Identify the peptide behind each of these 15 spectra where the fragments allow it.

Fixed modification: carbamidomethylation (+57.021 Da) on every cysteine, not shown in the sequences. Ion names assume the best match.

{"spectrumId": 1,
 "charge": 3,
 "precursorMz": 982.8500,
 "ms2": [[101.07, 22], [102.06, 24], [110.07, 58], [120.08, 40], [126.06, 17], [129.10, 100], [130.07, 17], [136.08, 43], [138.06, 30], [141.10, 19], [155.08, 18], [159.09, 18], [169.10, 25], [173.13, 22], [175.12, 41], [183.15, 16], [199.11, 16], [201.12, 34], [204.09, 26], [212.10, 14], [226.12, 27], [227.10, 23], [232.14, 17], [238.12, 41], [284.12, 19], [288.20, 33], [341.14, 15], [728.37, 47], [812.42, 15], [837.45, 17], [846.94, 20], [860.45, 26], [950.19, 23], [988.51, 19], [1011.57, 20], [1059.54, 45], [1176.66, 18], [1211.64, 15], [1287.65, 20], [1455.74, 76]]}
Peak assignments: no assignments
Putative peptide: none found

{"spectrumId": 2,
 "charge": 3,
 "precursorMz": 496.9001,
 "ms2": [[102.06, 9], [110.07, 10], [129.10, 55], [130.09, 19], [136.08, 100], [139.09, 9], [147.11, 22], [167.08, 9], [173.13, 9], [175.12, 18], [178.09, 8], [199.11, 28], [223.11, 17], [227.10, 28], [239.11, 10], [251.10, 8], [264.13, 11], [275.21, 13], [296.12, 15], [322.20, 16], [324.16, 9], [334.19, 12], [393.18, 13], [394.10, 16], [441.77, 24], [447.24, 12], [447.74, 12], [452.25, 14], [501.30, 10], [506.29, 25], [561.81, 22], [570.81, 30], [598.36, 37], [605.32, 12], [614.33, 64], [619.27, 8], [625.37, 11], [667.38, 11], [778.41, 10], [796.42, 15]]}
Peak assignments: 136.08 [Imm-Y], 614.33 [y11-H3PO4++], 570.81 [y10-H3PO4++], 506.29 [y9-H3PO4++], 441.77 [y8-H3PO4++], 175.12 [y1], 223.11 [a2], 322.20 [y5++], 625.37 [y5-H2O], 102.06 [Imm-E], 251.10 [b2]
Putative peptide: YSEEGLS[Phospho]PSKRR [very likely, 95%]
Order not fixed by the main ion series: Y1-S2, E3-S7, P8-R11

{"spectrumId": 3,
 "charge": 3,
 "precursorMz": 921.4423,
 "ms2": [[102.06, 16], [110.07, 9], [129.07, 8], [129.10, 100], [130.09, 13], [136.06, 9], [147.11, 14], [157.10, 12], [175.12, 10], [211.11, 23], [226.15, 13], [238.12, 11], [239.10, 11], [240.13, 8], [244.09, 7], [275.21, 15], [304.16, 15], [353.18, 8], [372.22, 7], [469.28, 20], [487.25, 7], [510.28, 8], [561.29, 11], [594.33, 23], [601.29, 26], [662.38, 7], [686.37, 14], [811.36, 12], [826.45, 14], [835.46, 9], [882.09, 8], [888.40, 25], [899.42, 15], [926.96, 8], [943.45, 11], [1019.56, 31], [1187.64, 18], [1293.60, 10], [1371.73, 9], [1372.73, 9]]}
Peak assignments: no assignments
Putative peptide: no reliable match

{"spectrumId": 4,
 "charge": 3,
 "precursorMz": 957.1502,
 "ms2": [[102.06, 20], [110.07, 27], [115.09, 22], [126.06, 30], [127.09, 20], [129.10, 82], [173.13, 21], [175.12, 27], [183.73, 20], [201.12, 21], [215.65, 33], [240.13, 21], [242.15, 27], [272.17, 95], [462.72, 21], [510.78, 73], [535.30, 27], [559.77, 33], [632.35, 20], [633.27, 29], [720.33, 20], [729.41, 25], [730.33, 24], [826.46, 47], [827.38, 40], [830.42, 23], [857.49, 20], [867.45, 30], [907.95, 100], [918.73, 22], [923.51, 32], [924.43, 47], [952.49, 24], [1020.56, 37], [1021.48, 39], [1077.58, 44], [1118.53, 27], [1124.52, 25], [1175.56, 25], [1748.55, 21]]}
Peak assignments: no assignments
Putative peptide: unknown

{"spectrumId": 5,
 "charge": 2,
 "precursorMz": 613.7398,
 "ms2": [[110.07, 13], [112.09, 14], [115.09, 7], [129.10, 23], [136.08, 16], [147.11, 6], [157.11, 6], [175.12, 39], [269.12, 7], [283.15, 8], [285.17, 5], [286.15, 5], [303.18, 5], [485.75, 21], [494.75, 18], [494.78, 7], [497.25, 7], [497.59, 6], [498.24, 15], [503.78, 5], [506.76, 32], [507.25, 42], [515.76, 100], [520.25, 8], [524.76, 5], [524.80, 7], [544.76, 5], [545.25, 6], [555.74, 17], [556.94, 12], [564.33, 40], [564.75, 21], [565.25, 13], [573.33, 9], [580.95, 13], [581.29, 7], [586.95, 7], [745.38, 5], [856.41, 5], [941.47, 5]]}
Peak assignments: no assignments
Putative peptide: unassigned

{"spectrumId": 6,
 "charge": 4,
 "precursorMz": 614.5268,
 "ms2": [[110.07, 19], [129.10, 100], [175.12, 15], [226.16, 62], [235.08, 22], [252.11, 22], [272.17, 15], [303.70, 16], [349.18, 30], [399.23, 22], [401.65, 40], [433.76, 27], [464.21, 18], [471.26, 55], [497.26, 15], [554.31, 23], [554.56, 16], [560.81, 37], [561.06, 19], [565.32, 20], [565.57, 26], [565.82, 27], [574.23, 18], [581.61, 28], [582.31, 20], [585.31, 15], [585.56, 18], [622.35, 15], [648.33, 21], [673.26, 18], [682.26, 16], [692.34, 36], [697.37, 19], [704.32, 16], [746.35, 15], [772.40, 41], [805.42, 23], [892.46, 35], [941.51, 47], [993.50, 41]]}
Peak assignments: no assignments
Putative peptide: none found

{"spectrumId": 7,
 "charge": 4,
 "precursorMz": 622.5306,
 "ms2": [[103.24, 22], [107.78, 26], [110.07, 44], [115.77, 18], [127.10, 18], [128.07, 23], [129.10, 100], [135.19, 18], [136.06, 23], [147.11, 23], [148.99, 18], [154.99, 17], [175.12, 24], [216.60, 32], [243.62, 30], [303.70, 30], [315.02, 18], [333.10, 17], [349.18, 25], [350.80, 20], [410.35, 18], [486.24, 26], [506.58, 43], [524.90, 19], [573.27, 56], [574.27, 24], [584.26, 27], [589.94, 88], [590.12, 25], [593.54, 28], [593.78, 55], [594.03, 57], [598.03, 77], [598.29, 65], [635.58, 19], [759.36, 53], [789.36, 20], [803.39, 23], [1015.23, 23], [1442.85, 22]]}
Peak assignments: no assignments
Putative peptide: unassigned

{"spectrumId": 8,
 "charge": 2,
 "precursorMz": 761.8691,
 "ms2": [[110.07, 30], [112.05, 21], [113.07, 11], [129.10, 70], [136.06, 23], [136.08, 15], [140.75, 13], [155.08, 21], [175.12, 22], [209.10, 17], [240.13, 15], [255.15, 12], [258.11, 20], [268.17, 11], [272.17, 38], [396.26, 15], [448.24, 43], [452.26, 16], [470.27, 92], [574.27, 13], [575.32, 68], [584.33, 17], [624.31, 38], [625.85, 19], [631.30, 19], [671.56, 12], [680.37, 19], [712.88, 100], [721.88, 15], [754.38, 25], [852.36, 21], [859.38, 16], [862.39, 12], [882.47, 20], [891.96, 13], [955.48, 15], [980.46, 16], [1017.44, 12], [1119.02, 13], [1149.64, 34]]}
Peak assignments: no assignments
Putative peptide: no peptide assigned

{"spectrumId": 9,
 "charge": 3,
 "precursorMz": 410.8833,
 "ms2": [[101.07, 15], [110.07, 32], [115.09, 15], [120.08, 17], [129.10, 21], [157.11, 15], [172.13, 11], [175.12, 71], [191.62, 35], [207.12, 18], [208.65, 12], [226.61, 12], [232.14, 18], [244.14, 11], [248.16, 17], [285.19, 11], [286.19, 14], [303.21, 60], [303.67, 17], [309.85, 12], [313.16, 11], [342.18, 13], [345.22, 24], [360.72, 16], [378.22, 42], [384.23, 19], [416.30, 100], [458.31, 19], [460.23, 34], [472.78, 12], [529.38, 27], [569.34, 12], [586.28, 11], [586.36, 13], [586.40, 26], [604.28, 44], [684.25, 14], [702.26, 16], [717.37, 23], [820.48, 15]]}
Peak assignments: 416.30 [y3], 175.12 [y1], 303.21 [y2], 604.28 [b6-H3PO4], 378.22 [prec-H3PO4+++], 460.23 [b4-H3PO4], 529.38 [y4], 586.40 [y5], 717.37 [b7-H3PO4], 120.08 [Imm-F], 702.26 [b6], 157.11 [y1-H2O], 684.25 [b6-H2O], 286.19 [y2-NH3], 208.65 [y3++], 313.16 [b3-H3PO4], 244.14 [b2]
Putative peptide: SRS[Phospho]FSGLIKR [very likely, 90%]
Order not fixed by the main ion series: S1-R2, S3-S5

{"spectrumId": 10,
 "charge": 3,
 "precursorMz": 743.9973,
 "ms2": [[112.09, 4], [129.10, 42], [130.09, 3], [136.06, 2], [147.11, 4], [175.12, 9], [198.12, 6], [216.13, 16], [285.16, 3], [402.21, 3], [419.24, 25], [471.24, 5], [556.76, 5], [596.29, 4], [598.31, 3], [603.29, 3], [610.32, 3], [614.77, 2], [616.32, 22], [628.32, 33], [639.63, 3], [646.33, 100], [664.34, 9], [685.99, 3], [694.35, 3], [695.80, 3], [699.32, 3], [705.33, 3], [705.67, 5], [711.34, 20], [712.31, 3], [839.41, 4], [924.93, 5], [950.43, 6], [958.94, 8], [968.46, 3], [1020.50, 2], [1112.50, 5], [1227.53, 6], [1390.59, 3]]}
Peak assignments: no assignments
Putative peptide: none found

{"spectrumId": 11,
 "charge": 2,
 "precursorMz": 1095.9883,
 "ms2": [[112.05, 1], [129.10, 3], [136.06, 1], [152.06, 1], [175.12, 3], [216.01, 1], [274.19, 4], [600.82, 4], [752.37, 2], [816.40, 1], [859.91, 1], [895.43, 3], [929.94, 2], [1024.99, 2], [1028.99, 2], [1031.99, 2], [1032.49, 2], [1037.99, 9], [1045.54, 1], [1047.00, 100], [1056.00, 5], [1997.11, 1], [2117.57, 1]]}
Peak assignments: no assignments
Putative peptide: unassigned

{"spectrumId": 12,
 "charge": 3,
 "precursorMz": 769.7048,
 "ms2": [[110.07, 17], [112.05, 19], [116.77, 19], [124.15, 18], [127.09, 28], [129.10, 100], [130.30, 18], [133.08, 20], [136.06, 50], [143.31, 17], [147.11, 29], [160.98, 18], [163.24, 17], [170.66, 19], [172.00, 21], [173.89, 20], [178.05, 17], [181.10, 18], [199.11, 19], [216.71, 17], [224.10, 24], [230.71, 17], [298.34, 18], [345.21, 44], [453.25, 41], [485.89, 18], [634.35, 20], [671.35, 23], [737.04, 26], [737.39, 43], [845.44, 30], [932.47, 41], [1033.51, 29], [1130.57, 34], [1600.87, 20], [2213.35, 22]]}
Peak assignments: no assignments
Putative peptide: no reliable match

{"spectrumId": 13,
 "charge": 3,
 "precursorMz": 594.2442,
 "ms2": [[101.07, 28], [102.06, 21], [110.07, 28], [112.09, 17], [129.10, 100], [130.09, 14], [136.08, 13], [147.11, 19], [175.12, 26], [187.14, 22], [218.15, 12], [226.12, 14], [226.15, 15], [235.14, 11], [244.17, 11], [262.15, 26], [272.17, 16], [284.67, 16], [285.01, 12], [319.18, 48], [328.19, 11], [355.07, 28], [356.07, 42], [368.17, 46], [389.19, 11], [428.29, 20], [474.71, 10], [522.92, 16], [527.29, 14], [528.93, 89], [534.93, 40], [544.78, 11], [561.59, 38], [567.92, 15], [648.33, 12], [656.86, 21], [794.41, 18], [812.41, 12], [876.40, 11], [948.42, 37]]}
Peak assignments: no assignments
Putative peptide: none found

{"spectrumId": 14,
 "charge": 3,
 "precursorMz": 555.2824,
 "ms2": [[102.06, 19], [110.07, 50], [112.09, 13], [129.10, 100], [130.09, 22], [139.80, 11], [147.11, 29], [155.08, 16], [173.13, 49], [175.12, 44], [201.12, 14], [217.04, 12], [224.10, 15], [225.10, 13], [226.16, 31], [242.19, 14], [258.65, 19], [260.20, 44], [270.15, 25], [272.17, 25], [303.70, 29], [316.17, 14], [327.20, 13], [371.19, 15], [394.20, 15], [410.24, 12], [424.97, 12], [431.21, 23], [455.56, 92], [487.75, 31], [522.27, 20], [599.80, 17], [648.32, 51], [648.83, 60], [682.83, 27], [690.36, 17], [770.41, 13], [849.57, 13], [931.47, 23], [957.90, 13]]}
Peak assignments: no assignments
Putative peptide: no peptide assigned

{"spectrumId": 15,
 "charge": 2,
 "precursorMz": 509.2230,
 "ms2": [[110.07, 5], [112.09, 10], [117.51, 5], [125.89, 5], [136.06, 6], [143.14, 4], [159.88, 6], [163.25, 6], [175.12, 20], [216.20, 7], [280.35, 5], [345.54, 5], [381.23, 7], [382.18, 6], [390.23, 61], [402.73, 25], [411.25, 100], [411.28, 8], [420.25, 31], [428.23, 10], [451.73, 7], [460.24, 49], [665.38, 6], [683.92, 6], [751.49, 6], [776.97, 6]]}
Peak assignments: no assignments
Putative peptide: unidentified

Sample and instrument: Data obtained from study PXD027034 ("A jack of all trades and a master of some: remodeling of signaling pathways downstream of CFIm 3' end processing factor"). The sample originates from Homo sapiens. Instrument used: Q Exactive HF.